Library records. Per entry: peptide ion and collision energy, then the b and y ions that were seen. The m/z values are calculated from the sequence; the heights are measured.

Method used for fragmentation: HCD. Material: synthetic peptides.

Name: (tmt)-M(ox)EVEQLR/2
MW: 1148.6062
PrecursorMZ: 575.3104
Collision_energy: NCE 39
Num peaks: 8
175.119 100 y1
288.203 8 y2
416.262 38 y3
506.248 8 b2
545.304 8 y4
644.373 23 y5
734.359 8 b4
773.415 23 y6

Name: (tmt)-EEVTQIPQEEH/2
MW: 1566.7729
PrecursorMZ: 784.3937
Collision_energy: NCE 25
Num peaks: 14
156.077 47 y1
285.119 17 y2
414.162 10 y3
542.221 2 y4
587.324 5 b3
639.273 87 y5
688.371 6 b4
752.357 4 y6
816.430 36 b5
929.514 100 b6
981.464 2 y8
1154.625 5 b8
1283.668 9 b9
1412.711 14 b10

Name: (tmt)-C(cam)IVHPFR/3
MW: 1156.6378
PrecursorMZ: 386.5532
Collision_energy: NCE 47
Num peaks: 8
175.119 38 y1
210.124 1 y3^2
322.187 13 y2
390.201 100 b1
419.240 18 y3
503.285 16 b2
556.299 1 y4
602.353 2 b3

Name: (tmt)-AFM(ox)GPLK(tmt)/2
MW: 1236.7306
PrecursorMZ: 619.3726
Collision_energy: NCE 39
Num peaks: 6
301.207 100 b1
376.276 78 y1
448.276 78 b2
586.413 44 y3
595.311 11 b3
643.434 89 y4

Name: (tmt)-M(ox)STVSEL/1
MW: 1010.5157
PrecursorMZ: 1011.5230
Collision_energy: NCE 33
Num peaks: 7
348.177 7 y3
377.206 81 b1
464.238 38 b2
565.285 100 b3
664.354 88 b4
751.386 36 b5
880.428 55 b6